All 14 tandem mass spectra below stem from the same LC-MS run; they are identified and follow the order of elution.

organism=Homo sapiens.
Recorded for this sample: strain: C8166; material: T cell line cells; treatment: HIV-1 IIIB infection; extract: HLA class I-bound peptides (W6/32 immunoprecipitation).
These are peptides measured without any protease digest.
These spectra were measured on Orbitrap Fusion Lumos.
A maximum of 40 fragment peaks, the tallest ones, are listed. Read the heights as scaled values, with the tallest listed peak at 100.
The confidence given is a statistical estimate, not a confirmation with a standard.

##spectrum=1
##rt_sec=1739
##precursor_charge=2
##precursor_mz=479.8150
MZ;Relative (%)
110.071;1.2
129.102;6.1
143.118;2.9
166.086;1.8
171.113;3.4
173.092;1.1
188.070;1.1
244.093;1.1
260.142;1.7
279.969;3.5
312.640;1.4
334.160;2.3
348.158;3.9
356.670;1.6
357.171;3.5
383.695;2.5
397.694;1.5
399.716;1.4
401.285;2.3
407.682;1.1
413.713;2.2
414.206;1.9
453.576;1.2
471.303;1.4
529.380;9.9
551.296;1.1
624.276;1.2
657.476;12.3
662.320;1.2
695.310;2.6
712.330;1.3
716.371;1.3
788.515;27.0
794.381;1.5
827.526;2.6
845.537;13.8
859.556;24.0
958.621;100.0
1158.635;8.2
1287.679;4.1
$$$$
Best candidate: VAMKKIRL, probability 0.99
Modified residues: none; Mass error: -0.3 ppm; Cleavages seen: 6 of 7; Neutral mass: 957.615 Da; Order taken from the database: I6-R7
Assignments:
  143.12 a2
  171.11 b2
  401.29 y3
  471.30 p-NH3^2
  529.38 y4
  657.48 y5
  788.52 y6
  827.53 b7
  859.56 y7
  958.62 p
Probably mixed in: DQKDHAVF (2+), giving y1 166.09, b2 244.09, b5 624.28, b6 695.31, y6 716.37, b7 794.38

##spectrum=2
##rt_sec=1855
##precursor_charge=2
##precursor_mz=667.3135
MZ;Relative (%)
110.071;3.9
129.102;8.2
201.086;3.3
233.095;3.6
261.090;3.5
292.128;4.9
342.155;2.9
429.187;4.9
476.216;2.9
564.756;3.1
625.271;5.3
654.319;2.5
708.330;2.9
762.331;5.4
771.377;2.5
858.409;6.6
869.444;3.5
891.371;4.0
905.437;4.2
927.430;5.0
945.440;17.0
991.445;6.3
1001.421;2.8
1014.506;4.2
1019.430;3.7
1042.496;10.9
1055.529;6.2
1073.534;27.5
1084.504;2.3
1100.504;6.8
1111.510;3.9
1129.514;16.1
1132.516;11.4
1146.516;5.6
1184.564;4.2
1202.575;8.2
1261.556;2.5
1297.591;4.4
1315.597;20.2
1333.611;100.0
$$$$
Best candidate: MEKSSLTQHSW, probability 0.99
Modified residues: none; Mass error: -0.6 ppm; Cleavages seen: 7 of 10; Neutral mass: 1332.612 Da; Order taken from the database: L6-Q8, S10-W11
Assignments:
  110.07 immonium H
  233.10 a2
  261.09 b2
  292.13 y2
  429.19 y3
  476.22 b4
  771.38 y6
  858.41 y7
  905.44 b8
  927.43 y8-H2O
  945.44 y8
  1014.51 a9
  1042.50 b9
  1055.53 y9-H2O
  1073.53 y9
  1111.51 b10-H2O
  1184.56 y10-H2O
  1202.58 y10
  1333.61 p

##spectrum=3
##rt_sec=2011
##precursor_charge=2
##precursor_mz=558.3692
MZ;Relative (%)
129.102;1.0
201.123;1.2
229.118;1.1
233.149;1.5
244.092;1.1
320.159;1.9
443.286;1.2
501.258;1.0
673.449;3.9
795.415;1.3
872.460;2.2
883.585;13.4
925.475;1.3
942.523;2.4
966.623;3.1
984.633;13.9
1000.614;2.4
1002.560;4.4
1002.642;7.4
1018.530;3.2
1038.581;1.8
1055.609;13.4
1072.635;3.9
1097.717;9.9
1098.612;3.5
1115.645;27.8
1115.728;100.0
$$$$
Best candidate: FLRKKPLTL, probability 0.90
Modified residues: none; Mass error: +1.1 ppm; Cleavages seen: 3 of 8; Neutral mass: 1114.724 Da; Order taken from the database: F1-K5, P6-L7
Assignments:
  233.15 y2
  443.29 y4
  673.45 b5
  883.59 b7
  966.62 b8-H2O
  984.63 b8
  1115.73 p

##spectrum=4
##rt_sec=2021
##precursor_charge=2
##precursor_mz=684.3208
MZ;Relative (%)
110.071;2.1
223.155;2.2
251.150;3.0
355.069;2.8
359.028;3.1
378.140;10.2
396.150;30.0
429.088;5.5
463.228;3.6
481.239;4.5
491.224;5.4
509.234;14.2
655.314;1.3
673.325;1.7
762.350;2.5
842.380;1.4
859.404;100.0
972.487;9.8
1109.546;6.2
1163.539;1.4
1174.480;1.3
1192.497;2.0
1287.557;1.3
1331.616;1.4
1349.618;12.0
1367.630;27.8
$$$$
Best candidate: EEHIPGQTRDW, probability 0.99
Modified residues: none; Mass error: +0.3 ppm; Cleavages seen: 5 of 10; Neutral mass: 1366.627 Da; Order taken from the database: G6-D10
Assignments:
  110.07 immonium H
  223.16 int. HI-CO
  251.15 int. HI
  378.14 b3-H2O
  396.15 b3
  481.24 a4
  491.22 b4-H2O
  509.23 b4
  655.31 int. PGQTRD
  762.35 y6
  842.38 y7-NH3
  859.40 y7
  972.49 y8
  1109.55 y9
  1163.54 b10
  1367.63 p

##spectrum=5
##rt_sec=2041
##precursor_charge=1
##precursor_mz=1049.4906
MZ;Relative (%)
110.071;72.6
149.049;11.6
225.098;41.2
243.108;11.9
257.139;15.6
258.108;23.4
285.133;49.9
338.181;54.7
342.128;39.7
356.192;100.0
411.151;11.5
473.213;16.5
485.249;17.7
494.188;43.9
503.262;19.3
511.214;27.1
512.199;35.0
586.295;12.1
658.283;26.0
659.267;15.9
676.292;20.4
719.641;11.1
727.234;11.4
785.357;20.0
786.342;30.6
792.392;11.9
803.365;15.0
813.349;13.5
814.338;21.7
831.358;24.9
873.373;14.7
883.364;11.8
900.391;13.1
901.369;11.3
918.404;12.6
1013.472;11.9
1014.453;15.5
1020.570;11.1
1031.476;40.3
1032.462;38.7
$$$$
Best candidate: QETSTFHSL, probability 0.99
Modified residues: none; Mass error: +0.7 ppm; Cleavages seen: 5 of 8; Neutral mass: 1048.483 Da; Order taken from the database: Q1-E2, T3-T5
Assignments:
  110.07 immonium H
  225.10 int. HS
  257.14 int. FH-CO
  258.11 b2
  285.13 int. FH
  338.18 y3-H2O
  356.19 y3
  473.21 int. STFH
  485.25 y4-H2O
  503.26 y4
  586.30 y5-H2O
  676.29 b6-H2O
  792.39 y7
  803.37 a7
  813.35 b7-H2O
  814.34 b7-NH3
  831.36 b7
  900.39 b8-H2O
  901.37 b8-NH3
  918.40 b8
  1031.48 p-H2O
  1032.46 p-NH3

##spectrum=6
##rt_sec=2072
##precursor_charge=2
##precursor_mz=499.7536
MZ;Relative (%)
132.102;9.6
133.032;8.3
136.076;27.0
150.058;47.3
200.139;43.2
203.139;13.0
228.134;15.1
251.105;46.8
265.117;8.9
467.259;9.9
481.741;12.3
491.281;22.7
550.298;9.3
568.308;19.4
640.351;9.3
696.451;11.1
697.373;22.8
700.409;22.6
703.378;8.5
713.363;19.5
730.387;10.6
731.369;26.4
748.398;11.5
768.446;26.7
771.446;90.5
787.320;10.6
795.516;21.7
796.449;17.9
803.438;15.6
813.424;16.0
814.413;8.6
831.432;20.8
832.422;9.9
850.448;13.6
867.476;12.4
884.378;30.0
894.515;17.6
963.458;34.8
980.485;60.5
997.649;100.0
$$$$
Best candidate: QNKLTYTM, probability 0.90
Modified residues: none; Mass error: +2.4 ppm; Cleavages seen: 2 of 7; Neutral mass: 997.493 Da; Order taken from the database: Q1-Y6
Assignments:
  136.08 immonium Y
  150.06 y1
  251.11 y2
  467.26 b4-NH3
  568.31 b5-NH3
  730.39 b6-H2O
  731.37 b6-NH3
  748.40 b6
  831.43 b7-H2O
  832.42 b7-NH3

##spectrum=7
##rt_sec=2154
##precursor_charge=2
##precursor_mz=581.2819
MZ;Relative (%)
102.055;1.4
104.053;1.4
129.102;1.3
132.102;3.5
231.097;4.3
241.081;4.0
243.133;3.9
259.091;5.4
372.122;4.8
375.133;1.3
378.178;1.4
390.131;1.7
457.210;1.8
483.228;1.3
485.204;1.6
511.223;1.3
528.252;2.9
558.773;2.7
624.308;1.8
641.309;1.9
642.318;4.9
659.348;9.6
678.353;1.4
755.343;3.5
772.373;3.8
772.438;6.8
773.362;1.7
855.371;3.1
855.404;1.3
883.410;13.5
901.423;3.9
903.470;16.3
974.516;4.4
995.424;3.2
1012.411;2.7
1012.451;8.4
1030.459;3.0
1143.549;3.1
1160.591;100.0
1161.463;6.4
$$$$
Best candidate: EEMIRNQEL, probability 0.99
Modified residues: none; Mass error: -0.3 ppm; Cleavages seen: 6 of 8; Neutral mass: 1160.549 Da; Order taken from the database: R5-N6
Assignments:
  102.06 a1
  104.05 immonium M
  132.10 y1
  231.10 a2
  241.08 b2-H2O
  243.13 y2-H2O
  259.09 b2
  372.12 b3-H2O
  378.18 b6-H2O^2
  390.13 b3
  485.20 b4-H2O
  528.25 int. RNQE
  641.31 b5-H2O
  642.32 y5-NH3
  659.35 y5
  755.34 b6-H2O
  772.44 y6
  773.36 b6
  883.41 b7-H2O
  901.42 b7
  903.47 y7
  1012.45 b8-H2O
  1030.46 b8

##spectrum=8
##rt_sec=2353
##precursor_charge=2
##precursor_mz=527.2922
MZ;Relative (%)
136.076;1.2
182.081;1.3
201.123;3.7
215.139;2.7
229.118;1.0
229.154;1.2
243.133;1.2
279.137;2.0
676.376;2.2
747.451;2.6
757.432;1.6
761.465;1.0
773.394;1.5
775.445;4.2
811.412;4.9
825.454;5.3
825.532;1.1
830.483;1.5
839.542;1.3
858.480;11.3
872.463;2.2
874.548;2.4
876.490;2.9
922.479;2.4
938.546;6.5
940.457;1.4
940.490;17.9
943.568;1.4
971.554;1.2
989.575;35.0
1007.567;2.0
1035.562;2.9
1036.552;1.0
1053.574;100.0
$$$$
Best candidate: DLYRKVM[Oxidation]L, probability 0.90
Modified residues: oxidation on M7; Mass error: +0.9 ppm; Cleavages seen: 5 of 7; Neutral mass: 1052.570 Da; Order taken from the database: Y3-K5
Assignments:
  136.08 immonium Y
  201.12 a2
  215.14 y2-CH4SO
  229.12 b2
  279.14 y2
  676.38 b5
  747.45 a6
  757.43 b6-H2O
  761.47 y6-CH4SO
  775.45 b6
  858.48 b7-CH4SO
  874.55 y7-CH4SO
  922.48 b7
  938.55 y7
  1053.57 p
Probably mixed in: LEMARTAVY (2+), giving y1 182.08, b2 243.13, b7 773.39, y7 811.41, b8 872.46, y8 940.46

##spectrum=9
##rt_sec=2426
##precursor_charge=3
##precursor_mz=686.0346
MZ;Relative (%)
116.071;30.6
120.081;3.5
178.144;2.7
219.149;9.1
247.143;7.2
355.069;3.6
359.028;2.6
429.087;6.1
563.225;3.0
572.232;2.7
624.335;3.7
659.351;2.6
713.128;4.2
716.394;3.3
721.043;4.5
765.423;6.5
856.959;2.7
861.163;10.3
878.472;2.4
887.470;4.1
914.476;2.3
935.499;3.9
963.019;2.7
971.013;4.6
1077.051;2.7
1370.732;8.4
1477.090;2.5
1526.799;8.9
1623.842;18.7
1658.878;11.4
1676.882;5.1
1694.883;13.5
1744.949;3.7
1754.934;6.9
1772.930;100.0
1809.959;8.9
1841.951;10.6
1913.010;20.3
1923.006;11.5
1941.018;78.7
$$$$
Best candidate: FVATGHGKYEKVLVEGGPAP, probability 0.90
Modified residues: none; Mass error: +1.5 ppm; Cleavages seen: 7 of 19; Neutral mass: 2055.082 Da; Order taken from the database: F1-V2, A3-V12, L13-V14
Assignments:
  116.07 y1
  120.08 immonium F
  219.15 a2
  247.14 b2
  659.35 b12^2
  765.42 b14^2
  935.50 b18^2
  971.01 b19^2
  1658.88 b15
  1754.93 b17-H2O
  1772.93 b17
  1809.96 y18
  1923.01 b19-H2O
  1941.02 b19

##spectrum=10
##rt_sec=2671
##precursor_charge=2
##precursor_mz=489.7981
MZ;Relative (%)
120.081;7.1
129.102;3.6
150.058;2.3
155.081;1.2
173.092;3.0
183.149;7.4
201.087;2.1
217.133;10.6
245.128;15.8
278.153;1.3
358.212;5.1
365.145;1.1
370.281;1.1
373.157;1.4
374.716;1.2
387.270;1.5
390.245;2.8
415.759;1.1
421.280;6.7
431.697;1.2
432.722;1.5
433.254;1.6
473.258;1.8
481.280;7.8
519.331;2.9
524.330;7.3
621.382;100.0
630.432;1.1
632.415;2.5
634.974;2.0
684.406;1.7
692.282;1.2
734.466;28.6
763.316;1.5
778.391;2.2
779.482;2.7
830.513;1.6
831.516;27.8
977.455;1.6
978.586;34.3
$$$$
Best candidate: FPLPHRVL, probability 0.99
Modified residues: none; Mass error: +0.6 ppm; Cleavages seen: 6 of 7; Neutral mass: 977.582 Da; Order taken from the database: V7-L8
Assignments:
  120.08 immonium F
  217.13 a2
  245.13 b2
  358.21 b3
  374.72 b6^2
  387.27 y3
  481.28 p-NH3^2
  524.33 y4
  621.38 y5
  734.47 y6
  831.52 y7
  978.59 p

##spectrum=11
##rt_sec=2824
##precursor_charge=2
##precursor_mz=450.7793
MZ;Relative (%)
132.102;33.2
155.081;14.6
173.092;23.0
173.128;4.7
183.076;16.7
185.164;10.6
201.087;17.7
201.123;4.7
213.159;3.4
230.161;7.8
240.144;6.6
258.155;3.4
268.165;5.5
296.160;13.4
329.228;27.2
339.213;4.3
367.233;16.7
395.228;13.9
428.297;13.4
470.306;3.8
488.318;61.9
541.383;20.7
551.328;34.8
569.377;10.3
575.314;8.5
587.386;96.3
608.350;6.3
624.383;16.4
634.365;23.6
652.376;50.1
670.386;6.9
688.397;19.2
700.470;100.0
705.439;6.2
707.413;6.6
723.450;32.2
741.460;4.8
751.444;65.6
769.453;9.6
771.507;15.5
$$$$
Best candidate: EALVRTVL, probability 0.99
Modified residues: none; Mass error: +0.0 ppm; Cleavages seen: 6 of 7; Neutral mass: 899.544 Da; Order taken from the database: R5-T6
Assignments:
  132.10 y1
  173.09 a2
  173.13 int. TV-CO
  183.08 b2-H2O
  201.09 b2
  201.12 int. TV
  213.16 y2-H2O
  230.16 int. RT-CO
  240.14 int. RT-H2O
  258.16 int. RT
  296.16 b3-H2O
  395.23 b4-H2O
  470.31 y4-H2O
  488.32 y4
  551.33 b5-H2O
  569.38 y5-H2O
  587.39 y5
  652.38 b6-H2O
  670.39 b6
  700.47 y6
  741.46 a7
  751.44 b7-H2O
  769.45 b7
  771.51 y7

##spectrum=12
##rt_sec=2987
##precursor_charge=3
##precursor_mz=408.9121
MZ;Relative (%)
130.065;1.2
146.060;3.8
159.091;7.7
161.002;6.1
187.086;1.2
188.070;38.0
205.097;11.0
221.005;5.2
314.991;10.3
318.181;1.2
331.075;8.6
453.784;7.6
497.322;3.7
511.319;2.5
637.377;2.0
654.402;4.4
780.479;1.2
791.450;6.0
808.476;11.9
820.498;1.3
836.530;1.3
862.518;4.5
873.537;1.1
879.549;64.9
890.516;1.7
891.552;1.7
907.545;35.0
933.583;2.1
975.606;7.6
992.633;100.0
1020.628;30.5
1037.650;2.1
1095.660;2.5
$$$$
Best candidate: REVLRPGVLW, probability 0.90
Modified residues: none; Mass error: +0.5 ppm; Cleavages seen: 4 of 9; Neutral mass: 1223.714 Da; Order taken from the database: R1-R5, P6-G7
Assignments:
  159.09 immonium W
  187.09 y1-H2O
  205.10 y1
  318.18 y2
  637.38 b5-NH3
  654.40 b5
  780.48 a7
  791.45 b7-NH3
  808.48 b7
  879.55 a8
  890.52 b8-NH3
  907.55 b8
  992.63 a9
  1020.63 b9

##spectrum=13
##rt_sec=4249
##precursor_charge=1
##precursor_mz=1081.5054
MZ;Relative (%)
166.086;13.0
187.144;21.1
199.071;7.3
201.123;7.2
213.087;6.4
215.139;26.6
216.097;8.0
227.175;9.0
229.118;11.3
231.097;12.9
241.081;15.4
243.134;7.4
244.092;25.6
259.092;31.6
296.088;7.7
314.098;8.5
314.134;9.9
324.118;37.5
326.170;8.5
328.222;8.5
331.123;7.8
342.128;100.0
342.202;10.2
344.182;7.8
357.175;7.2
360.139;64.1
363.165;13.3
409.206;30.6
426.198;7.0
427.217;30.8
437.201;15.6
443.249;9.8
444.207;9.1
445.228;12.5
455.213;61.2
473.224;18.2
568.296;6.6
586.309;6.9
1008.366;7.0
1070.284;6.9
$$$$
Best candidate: EETLLDQSF, probability 0.99
Modified residues: none; Mass error: +0.6 ppm; Cleavages seen: 5 of 8; Neutral mass: 1080.498 Da; Order taken from the database: D6-S8
Assignments:
  166.09 y1
  231.10 a2
  259.09 b2
  326.17 int. ETL-H2O
  328.22 int. TLL
  331.12 int. DQS
  342.20 int. LLD
  344.18 int. ETL
  357.18 int. LDQ
  360.14 b3
  363.17 y3-H2O
  443.25 int. TLLD
  444.21 int. LDQS
  445.23 a4
  455.21 b4-H2O
  473.22 b4
  568.30 b5-H2O
  586.31 b5

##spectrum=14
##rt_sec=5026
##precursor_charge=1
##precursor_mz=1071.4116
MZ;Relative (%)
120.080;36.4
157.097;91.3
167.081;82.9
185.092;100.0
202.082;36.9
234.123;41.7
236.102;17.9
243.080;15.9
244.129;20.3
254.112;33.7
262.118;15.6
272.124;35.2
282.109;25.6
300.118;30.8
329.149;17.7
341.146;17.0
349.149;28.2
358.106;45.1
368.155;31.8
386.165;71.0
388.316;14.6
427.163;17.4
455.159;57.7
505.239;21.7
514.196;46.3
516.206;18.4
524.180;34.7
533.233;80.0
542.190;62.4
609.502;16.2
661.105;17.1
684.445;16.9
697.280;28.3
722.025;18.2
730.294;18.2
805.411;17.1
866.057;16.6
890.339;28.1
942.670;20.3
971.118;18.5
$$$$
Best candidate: [Gln->pyro-Glu]-QMDPSSNFY, probability 0.99
Modified residues: cyclisation to pyroglutamate on the N-terminus; Mass error: +2.6 ppm; Cleavages seen: 6 of 8; Neutral mass: 1070.404 Da; Order taken from the database: Q1-M2, S6-N7
Assignments:
  120.08 immonium F
  243.08 b2
  254.11 int. PSS-H2O
  272.12 int. PSS
  282.11 int. DPS-H2O
  300.12 int. DPS
  329.15 y2
  349.15 int. SNF
  358.11 b3
  386.17 int. PSSN
  427.16 a4
  455.16 b4
  514.20 a5
  524.18 b5-H2O
  533.23 int. PSSNF
  542.19 b5
  697.28 y6-NH3
  890.34 b8